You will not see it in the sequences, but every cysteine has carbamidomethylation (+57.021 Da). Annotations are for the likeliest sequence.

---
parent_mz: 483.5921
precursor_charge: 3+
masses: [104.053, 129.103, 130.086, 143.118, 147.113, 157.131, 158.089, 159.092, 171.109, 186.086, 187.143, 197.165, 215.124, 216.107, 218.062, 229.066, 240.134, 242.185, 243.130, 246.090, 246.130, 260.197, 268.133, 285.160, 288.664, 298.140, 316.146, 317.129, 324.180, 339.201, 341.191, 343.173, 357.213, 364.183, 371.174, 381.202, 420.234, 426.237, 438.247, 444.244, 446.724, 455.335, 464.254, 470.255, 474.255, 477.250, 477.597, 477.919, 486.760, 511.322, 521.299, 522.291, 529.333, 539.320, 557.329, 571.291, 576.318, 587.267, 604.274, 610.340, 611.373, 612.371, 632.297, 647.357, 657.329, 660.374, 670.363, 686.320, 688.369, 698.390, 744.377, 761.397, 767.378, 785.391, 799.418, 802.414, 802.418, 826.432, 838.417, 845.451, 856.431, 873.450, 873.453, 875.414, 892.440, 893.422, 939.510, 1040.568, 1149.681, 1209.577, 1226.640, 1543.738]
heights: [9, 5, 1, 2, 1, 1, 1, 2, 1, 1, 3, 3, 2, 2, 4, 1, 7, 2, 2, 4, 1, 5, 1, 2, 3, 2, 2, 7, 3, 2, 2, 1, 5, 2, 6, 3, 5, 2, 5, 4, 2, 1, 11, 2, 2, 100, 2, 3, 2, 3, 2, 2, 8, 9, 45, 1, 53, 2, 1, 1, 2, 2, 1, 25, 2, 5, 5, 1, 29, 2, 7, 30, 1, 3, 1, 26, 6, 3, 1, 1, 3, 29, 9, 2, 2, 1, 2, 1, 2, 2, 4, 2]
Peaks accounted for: M immonium 104.053; y1-H2O 129.103; y1-NH3 130.086; y1 147.113; int(NA) 186.086; b2 242.185; int(MN) 246.090; y2 260.197; y5²⁺ 288.664; int(MNA) 317.129; y6²⁺ 324.180; b3-H2O 339.201; b3 357.213; y7²⁺ 381.202; y3 420.234; b4-H2O 426.237; b4 444.244; y8²⁺ 446.724; y4 477.250; precursor-NH3³⁺ 477.919; b9²⁺ 486.760; a5 529.333; b5-H2O 539.320; b5 557.329; y5 576.318; y6 647.357; a6 660.374; b6-H2O 670.363; b6 688.369; y7-NH3 744.377; y7 761.397; b7-NH3 785.391; b7 802.414; a8 845.451; b8-NH3 856.431; b8 873.450; y8-NH3 875.414; y8 892.440
Proposed sequence: KIDSLMNAVGCLK (99%)
PTMs: only the fixed ones | Chemical formula: C61H109N17O19S2 | Calculated monoisotopic mass: 1447.7527 Da | Bond coverage: 11 of 12 | Precursor neutral mass: 1447.754 Da | Order taken from the database: K1-I2

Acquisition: The sample was prepared from Sus scrofa domesticus. Experimental condition: material: spermatozoa. The proteins underwent trypsin digestion. Spectrometer: TripleTOF 5600.